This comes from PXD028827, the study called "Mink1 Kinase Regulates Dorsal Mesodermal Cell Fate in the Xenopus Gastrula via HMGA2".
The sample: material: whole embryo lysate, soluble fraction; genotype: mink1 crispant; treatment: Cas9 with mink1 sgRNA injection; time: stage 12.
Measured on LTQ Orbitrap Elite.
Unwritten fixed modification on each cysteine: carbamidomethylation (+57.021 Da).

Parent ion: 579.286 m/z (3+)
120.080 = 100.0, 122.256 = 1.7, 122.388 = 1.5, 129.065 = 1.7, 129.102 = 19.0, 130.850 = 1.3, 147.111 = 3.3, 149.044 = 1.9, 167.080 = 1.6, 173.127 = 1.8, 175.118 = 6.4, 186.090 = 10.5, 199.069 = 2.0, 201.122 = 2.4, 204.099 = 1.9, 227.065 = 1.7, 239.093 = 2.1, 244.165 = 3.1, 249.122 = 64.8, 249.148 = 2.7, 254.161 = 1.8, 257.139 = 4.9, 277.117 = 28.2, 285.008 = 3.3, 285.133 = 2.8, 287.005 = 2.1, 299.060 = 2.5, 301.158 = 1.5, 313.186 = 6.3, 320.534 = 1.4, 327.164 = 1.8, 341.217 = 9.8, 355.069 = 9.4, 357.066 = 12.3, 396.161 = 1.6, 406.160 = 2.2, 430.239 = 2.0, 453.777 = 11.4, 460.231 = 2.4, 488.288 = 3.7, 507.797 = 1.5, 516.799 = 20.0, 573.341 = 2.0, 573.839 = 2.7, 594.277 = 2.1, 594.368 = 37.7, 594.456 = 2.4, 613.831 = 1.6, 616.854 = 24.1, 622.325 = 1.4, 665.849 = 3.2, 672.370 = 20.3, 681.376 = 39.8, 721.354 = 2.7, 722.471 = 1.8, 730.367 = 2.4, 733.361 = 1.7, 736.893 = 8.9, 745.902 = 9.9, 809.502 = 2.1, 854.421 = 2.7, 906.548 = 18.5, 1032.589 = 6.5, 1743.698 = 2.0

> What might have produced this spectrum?
FEESLGS[Phospho]PSKPRPPK (0.99)

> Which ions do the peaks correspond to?
immonium F 120.080
a2 249.122
y13-H3PO4 2+ 681.376
y5 594.368
b2 277.117
y12-H3PO4 2+ 616.854
y10-H3PO4 2+ 516.799
y1-H2O 129.102
y8 906.548
y8 2+ 453.777
y14-H3PO4 2+ 745.902
y3 341.217
y10-H3PO4 1032.589
PSK internal 313.186
y9-H3PO4 2+ 488.288
y1 147.111
y12 2+ 665.849
y2 244.165
y11-H3PO4 2+ M+1 573.839
y13-H2O 2+ 721.354
SL internal 201.122
y13 2+ 730.367
b3 406.160
y7 809.502
y11-H3PO4 2+ 573.341
SL-CO internal 173.127
PR internal 254.161
y6 722.471
y11 2+ 622.325

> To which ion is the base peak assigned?
Peak at m/z 120.080, assigned immonium F: the immonium ion of phenylalanine.

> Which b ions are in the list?
b2 and b3.

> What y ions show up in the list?
y1, y2, y3, y5, y6, y7, y8, y11, y12 and y13.